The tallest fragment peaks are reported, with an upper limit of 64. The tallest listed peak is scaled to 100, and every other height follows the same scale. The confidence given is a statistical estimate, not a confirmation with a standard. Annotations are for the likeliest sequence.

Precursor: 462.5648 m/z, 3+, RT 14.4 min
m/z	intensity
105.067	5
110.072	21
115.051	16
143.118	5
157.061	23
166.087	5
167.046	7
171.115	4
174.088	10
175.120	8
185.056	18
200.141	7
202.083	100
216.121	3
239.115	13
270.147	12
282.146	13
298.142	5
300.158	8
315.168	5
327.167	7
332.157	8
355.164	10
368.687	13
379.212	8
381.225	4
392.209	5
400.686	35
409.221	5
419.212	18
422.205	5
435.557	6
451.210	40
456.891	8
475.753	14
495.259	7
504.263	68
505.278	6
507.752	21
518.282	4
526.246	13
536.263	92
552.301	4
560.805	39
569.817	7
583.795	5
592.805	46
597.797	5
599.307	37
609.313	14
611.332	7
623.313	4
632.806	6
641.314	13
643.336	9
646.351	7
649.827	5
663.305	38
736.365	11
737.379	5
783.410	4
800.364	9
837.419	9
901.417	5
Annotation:
mz,ion
175.120,y1 +R
379.212,y3 +FG
526.246,y4 +M(ox)
663.305,y5 +H
332.157,y5^2+
800.364,y6 +H
400.686,y6^2+
901.417,y7 +T
451.210,y7^2+
507.752,y8^2+ +L
536.263,y9^2+ +G
592.805,y10^2+ +L
649.827,y11^2+ +N
202.083,b2 +SN
315.168,b3 +L
599.307,y5-64
300.158,y5-64^2+
736.365,y6-64
368.687,y6-64^2+
837.419,y7-64
419.212,y7-64^2+
475.753,y8-64^2+
504.263,y9-64^2+
560.805,y10-64^2+
583.795,y10-18^2+
641.314,y11-17^2+
185.056,b2-17
298.142,b3-17
355.164,b4-17
174.088,a2
456.891,prec-17^3+
143.118,internal LG-28
171.115,internal LG
239.115,internal TH
409.221,internal GLTH
110.072,Imm-H
Peptide call: SNLGLTHHM(ox)FGR
Match confidence: near certain
PTMs: oxidation on M9
Elemental formula: C59H92N20O17S
Calculated monoisotopic mass: 1384.6670 Da
Precursor error: +4.0 ppm
Bonds covered: 10 of 11
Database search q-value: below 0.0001
Observed mass: 1384.673 Da
Order taken from the database: F10-G11

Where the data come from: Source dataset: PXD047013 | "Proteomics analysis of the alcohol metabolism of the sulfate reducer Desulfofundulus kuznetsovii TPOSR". The sample analysed here came from Desulfofundulus sp. TPOSR. Recorded for this sample: strain: TPOSR (DSM 110707); genome: GCF_011393055.1; material: cells; treatment: lactate (20 mM) as electron donor; time: mid-exponential phase. enzyme=trypsin. For these measurements the instrument was Orbitrap Exploris 480 and fragmentation was done by HCD.